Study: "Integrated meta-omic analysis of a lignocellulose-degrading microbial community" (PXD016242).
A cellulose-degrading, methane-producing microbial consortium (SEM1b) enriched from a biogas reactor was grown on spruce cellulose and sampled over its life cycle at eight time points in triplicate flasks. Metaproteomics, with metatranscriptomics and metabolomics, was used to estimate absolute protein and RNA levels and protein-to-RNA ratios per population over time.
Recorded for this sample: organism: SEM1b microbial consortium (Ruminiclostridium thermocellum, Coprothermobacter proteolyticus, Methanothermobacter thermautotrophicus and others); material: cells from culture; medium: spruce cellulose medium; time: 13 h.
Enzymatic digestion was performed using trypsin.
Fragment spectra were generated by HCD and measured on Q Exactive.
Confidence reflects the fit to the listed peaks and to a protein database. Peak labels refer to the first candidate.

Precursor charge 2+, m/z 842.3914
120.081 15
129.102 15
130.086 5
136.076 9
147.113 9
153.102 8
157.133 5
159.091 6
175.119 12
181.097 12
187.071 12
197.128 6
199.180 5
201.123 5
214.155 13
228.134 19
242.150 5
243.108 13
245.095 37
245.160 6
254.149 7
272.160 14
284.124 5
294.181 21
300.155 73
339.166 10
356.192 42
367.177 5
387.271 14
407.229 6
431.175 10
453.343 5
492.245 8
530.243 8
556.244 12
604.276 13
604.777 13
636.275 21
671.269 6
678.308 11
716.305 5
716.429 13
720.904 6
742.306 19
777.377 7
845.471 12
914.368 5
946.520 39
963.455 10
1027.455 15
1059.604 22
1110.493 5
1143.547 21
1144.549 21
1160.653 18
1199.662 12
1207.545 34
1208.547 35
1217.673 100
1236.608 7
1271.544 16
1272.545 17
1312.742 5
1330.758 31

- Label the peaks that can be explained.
  300.155 (b3), 1208.547 (y10-CH4SO 13C), 1207.545 (y10-CH4SO), 636.275 (y10(2+)), 294.181 (y2), 742.306 (y6), 1272.545 (y10 13C), 1271.544 (y10), 1027.455 (y8), 120.081 (imm(F)), 129.102 (y1-H2O), 272.160 (a3), 604.777 (y10-CH4SO(2+) 13C), 604.276 (y10-CH4SO(2+)), 556.244 (y4), 187.071 (b2), 678.308 (y6-CH4SO), 431.175 (int PM[Oxidation]W), 963.455 (y8-CH4SO), 147.113 (y1), 530.243 (int PM[Oxidation]WV), 492.245 (y4-CH4SO), 777.377 (y7-CH4SO), 159.091 (imm(W)), 671.269 (y5), 1110.493 (y9-CH4SO), 716.305 (int PM[Oxidation]WVAD), 130.086 (y1-NH3)

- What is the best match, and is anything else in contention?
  {"ADILPM[Oxidation]WVADM[Oxidation]DFK": "secure, 99%"}

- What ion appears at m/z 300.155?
  m/z 300.155 is b3: the first 3 residues (ADI), charge 1+.

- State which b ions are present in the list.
  b2 and b3.